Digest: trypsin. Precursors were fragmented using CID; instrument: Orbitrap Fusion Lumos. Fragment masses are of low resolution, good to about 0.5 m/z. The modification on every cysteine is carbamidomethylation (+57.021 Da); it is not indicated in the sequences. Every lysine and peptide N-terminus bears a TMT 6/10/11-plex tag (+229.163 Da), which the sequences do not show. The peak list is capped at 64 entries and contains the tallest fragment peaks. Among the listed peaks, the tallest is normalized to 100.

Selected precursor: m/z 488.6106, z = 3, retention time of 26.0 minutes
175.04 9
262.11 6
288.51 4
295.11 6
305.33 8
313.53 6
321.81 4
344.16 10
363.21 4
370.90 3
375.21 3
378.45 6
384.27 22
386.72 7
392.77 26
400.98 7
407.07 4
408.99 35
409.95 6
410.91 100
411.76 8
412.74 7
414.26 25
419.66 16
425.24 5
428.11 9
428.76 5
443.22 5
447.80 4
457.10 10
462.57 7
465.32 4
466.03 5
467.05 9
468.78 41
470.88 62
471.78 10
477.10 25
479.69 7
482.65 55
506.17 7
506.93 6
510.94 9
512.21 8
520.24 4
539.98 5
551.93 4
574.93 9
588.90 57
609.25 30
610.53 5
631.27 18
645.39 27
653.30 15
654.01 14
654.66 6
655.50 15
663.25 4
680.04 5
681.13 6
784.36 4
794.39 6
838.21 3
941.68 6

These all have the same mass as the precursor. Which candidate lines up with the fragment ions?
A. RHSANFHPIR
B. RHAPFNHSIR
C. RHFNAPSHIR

Candidate C.

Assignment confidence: 99%
Annotation: 175.04 y1, 425.24 y3, 512.21 y4, 609.25 y5, 305.33 y5²⁺, 794.39 y7, 941.68 y8, 539.98 y9²⁺, 784.36 b4, 392.77 b4²⁺, 428.11 b5²⁺, 477.10 b6²⁺, 520.24 b7²⁺, 588.90 b8²⁺, 645.39 b9²⁺, 653.30 b3-NH3, 419.66 b5-H2O²⁺ or b5-NH3²⁺, 482.65 prec-H2O³⁺